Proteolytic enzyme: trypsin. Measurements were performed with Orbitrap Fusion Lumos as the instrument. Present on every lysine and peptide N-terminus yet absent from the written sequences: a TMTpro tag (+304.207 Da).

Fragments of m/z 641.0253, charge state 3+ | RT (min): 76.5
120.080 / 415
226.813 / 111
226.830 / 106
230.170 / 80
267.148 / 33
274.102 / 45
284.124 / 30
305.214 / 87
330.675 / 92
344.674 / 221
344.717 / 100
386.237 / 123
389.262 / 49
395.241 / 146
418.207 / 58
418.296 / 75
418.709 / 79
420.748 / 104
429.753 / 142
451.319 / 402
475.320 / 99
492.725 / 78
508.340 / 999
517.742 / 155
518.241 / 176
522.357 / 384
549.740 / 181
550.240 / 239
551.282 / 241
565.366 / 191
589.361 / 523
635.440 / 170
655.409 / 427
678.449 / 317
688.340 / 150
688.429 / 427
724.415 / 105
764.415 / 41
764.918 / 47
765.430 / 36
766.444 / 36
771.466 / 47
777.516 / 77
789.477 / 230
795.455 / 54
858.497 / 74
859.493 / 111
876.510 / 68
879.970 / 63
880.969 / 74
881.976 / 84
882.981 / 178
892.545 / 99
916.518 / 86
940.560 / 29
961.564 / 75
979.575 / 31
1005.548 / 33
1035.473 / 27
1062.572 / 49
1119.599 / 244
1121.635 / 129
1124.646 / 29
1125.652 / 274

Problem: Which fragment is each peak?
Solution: [(451.319, "y(1)"), (508.340, "y(2)"), (655.409, "y(3)"), (859.493, "y(5)"), (916.518, "y(6)"), (475.320, "b(2)"), (589.361, "b(3)"), (688.429, "b(4)"), (789.477, "b(5)"), (876.510, "b(6)"), (1005.548, "b(7)"), (1062.572, "b(8)"), (1119.599, "b(9)"), (771.466, "b(5)-H2O"), (858.497, "b(6)-H2O"), (274.102, "int. SEG"), (120.080, "immonium F"), (305.214, "intact tag")]

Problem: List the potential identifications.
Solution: GLNVTSEGGFFGK (confidence 99%)
Likely co-fragmented peptide: LFIVDSM[Oxidation]ASEGK [z=3] - b(2) 565.366, b(3) 678.449, y(4) 724.415, b(4) 777.516, y(5) 795.455, b(5) 892.545, b(6) 979.575